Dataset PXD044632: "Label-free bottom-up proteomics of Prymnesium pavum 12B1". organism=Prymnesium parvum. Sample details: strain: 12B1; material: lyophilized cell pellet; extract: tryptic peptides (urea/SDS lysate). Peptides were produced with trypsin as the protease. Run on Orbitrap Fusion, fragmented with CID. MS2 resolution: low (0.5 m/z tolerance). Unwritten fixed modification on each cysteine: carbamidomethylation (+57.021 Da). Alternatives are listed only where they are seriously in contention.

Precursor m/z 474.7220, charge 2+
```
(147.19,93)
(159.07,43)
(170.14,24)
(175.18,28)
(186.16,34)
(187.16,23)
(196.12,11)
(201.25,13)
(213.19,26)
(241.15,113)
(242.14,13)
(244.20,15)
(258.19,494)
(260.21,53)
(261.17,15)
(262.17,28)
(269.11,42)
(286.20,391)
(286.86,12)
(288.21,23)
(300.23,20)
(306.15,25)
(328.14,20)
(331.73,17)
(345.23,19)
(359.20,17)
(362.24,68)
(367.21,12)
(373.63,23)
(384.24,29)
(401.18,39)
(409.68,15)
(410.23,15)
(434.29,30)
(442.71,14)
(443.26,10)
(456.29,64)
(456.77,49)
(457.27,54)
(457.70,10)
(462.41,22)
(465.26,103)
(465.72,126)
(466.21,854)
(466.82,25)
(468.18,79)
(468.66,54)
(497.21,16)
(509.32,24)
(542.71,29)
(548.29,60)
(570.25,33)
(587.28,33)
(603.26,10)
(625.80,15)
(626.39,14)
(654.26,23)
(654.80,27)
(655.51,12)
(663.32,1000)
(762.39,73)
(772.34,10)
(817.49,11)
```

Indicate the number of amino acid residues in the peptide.
9 amino acid residues.

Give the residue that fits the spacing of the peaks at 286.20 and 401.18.
Gap 114.98: aspartate (D), residue mass 115.03.

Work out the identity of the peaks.
147.19 is y1, 258.19 is a2, 286.20 is b2, 288.21 is y3-17, 362.24 is y4, 401.18 is b3, 466.21 is p-18(2+), 548.29 is y6, 587.28 is b5, 663.32 is y7, 762.39 is y8

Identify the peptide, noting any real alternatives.
WVDADGSAK, probability 99%